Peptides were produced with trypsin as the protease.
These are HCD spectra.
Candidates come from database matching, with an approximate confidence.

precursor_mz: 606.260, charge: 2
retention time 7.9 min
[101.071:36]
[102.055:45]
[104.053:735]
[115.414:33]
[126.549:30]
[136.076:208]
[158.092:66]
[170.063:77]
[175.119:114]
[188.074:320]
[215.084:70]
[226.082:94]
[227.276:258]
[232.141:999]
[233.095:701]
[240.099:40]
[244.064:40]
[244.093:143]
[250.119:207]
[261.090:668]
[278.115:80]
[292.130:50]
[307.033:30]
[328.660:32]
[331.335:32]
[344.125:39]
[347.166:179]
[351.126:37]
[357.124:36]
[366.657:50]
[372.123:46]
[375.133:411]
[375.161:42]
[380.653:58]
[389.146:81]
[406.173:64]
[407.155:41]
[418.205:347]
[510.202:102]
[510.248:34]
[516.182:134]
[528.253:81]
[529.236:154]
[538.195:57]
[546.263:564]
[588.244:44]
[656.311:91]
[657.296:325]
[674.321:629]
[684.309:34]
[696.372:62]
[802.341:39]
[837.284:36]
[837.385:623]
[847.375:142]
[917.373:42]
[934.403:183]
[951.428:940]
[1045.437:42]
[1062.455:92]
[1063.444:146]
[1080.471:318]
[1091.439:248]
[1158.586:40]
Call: MENYQQADGR, 99%
Mods: none; Formula: C48H74N16O19S; Measured neutral mass: 1210.505 Da; Peptide ends: one end was not made by the enzyme
Peak labels: imm(Q) 101.071, imm(E) 102.055, imm(M) 104.053, imm(Y) 136.076, y1-NH3 158.092, y1 175.119, internal-EN-H2O 226.082, y2 232.141, a2 233.095, internal-EN 244.093, internal-NY-CO 250.119, b2 261.090, internal-NY 278.115, internal-YQ 292.130, y6-H2O²⁺ 328.660, y3 347.166, b3-H2O 357.124, b3 375.133, internal-ENY-H2O 389.146, internal-NYQ 406.173, internal-ENY 407.155, y4 418.205, a4 510.202, y5-H2O 528.253, y5-NH3 529.236, b4 538.195, y5 546.263, y6-H2O 656.311, y6-NH3 657.296, y6 674.321, y7 837.385, y8-NH3 934.403, y8 951.428, y9-H2O 1062.455, y9-NH3 1063.444, y9 1080.471